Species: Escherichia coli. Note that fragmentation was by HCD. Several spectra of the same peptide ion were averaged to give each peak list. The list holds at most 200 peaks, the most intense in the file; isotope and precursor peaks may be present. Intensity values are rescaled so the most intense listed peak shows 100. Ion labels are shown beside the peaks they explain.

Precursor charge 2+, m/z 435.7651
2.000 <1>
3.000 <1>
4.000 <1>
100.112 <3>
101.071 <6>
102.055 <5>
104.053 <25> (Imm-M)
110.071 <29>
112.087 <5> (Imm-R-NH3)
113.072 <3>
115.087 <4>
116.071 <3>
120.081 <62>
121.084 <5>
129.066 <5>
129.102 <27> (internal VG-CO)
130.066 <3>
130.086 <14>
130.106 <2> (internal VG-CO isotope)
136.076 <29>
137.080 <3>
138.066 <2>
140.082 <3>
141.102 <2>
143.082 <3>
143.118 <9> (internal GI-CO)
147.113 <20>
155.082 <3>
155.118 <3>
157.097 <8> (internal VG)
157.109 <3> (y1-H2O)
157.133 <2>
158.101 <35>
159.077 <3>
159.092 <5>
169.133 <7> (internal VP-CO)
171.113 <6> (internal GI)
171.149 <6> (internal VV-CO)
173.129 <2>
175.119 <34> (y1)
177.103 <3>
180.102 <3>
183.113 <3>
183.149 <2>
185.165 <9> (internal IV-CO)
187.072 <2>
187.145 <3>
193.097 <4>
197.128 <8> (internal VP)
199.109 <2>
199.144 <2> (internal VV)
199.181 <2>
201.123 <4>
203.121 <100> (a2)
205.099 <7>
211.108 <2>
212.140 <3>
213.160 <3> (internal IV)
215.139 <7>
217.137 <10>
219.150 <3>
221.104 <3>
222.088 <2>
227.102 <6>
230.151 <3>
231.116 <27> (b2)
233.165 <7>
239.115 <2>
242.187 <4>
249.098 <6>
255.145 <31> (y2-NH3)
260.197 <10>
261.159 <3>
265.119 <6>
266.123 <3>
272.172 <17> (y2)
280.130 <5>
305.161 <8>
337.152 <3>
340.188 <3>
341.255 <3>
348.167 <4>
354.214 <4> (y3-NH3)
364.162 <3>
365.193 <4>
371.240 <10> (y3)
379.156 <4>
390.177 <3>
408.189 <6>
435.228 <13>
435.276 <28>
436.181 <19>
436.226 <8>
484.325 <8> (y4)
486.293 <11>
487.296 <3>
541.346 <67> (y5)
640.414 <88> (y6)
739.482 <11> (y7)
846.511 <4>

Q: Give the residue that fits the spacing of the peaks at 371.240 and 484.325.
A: They sit 113.085 apart, and that matches leucine or isoleucine (L/I) (residue mass 113.084).

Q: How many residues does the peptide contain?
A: 8 amino acid residues.

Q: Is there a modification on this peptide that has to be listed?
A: The answer is no.

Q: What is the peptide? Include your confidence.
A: MVVGIVPR
How sure: almost certain
Runners-up: -

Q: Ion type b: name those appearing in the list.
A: b2.

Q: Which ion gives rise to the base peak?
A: m/z 203.121 = a2; the first 2 residues (MV), charge 1+, minus CO.

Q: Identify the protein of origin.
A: Lipopolysaccharide export system ATP-binding protein LptB (lptB, P0A9V1), residues 48 to 55.